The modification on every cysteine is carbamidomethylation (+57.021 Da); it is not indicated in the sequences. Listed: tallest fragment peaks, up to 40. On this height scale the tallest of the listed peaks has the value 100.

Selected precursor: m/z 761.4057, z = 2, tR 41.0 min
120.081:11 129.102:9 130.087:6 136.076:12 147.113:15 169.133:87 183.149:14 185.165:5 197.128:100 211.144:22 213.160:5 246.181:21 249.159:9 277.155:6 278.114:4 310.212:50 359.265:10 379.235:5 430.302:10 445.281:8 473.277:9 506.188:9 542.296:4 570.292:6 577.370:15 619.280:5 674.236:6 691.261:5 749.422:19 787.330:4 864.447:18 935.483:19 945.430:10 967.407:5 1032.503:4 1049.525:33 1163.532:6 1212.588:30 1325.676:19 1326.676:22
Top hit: LPVYNAEVVAAYRG
Conf.: 90%
Elemental formula: C70H108N18O20 | Mass error: -1.2 ppm | Backbone bonds with an ion: 5 of 13 | Stretches of unproven order: L1-P2, E7-G14
Peak assignments: 136.076 imm(Y), 183.149 a2, 211.144 b2, 310.212 b3, 445.281 a4, 473.277 b4, 570.292 b5-NH3, 864.447 y8, 935.483 y9, 1032.503 y10-NH3, 1049.525 y10, 1212.588 y11

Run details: Conditions of this sample: run type: standard; material: synthetic tryptic peptide pool. MS instrument: Orbitrap Fusion ETD | fragmentation: HCD. Source: synthetic peptides.